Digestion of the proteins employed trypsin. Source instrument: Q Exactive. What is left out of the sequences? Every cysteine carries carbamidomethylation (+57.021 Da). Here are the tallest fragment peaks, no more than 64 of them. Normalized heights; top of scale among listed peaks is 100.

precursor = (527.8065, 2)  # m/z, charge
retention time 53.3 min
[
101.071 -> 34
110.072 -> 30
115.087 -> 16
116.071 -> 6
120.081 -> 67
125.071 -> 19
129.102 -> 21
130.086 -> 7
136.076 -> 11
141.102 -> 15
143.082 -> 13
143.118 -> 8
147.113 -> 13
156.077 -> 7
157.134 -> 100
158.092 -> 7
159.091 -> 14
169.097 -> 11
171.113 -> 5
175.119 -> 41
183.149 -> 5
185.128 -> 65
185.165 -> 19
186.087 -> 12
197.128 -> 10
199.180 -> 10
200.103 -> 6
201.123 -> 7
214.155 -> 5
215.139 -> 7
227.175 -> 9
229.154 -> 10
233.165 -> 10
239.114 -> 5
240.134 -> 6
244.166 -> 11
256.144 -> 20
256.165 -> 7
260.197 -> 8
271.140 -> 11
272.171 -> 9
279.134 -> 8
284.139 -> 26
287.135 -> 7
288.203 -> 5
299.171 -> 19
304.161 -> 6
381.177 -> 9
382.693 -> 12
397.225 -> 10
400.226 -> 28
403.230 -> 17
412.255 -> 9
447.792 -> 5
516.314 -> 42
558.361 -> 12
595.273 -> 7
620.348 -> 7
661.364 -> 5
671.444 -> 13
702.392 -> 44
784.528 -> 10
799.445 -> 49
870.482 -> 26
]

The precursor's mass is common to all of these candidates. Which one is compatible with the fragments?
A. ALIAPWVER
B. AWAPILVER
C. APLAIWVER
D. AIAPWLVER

Final answer: D, AIAPWLVER.

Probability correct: 99%
Fragment matches: 141.10 (int(AP-CO)), 157.13 (a2), 158.09 (y1-NH3), 159.09 (imm W), 169.10 (int(AP)), 175.12 (y1), 185.13 (b2), 256.14 (int(PW-CO)), 256.17 (b3), 284.14 (int(PW)), 287.14 (y2-NH3), 304.16 (y2), 397.23 (int(PWL)), 400.23 (y6++), 403.23 (y3), 516.31 (y4), 702.39 (y5), 799.45 (y6), 870.48 (y7)